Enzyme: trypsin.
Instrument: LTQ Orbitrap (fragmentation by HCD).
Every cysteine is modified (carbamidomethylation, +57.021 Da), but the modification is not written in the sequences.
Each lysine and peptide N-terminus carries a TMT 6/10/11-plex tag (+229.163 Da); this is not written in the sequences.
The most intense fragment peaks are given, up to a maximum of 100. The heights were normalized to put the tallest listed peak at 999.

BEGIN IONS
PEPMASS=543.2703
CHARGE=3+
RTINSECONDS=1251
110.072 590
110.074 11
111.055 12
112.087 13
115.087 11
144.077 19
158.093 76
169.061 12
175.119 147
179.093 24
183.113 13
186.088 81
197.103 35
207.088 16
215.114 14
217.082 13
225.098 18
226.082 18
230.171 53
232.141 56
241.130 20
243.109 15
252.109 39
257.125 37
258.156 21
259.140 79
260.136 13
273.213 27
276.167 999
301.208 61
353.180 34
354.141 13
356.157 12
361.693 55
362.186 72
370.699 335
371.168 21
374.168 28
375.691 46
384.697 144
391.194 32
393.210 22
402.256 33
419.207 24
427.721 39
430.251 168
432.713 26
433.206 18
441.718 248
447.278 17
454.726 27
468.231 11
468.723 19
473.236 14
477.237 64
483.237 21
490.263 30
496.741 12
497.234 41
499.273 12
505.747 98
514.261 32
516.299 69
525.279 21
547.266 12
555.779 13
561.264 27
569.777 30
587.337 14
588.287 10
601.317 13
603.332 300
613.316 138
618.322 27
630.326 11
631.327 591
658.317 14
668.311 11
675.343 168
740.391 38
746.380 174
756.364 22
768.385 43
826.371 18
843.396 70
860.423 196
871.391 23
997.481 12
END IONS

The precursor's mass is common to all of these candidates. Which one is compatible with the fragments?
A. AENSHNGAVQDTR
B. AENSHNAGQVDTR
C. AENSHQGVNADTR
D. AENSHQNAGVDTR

It's B: AENSHNAGQVDTR.

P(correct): 99%
Fragment matches: 276.167 is y2; 631.327 is b4; 110.072 is imm(H); 603.332 is a4; 441.718 is b6++; 860.423 is y8; 746.380 is y7; 430.251 is b2; 675.343 is y6; 175.119 is y1; 384.697 is b5++; 613.316 is b4-H2O; 505.747 is b8++; 186.088 is internal NA; 259.140 is y2-NH3; 158.093 is y1-NH3; 843.396 is y8-NH3; 516.299 is a3; 477.237 is b7++; 301.208 is b1; 230.171 is intact tag; 375.691 is b5-H2O++; 768.385 is b5; 497.234 is b8-NH3++; 252.109 is internal HN; 740.391 is a5; 257.125 is internal AGQ; 197.103 is internal SH-CO; 402.256 is a2; 391.194 is y3; 490.263 is y4; 569.777 is b9++; 374.168 is y3-NH3; 561.264 is b9-NH3++; 618.322 is y5; 273.213 is a1; 432.713 is b6-H2O++; 258.156 is y2-H2O; 371.168 is internal NAGQ; 468.723 is b7-NH3++; 225.098 is internal SH; 433.206 is b6-NH3++; 207.088 is internal SH-H2O; 243.109 is internal NAG; 473.236 is y4-NH3; 658.317 is y6-NH3; 217.082 is internal DT; 112.087 is imm(R-NH3); 496.741 is b8-H2O++; 997.481 is y9; 668.311 is b11-NH3++; 468.231 is b7-H2O++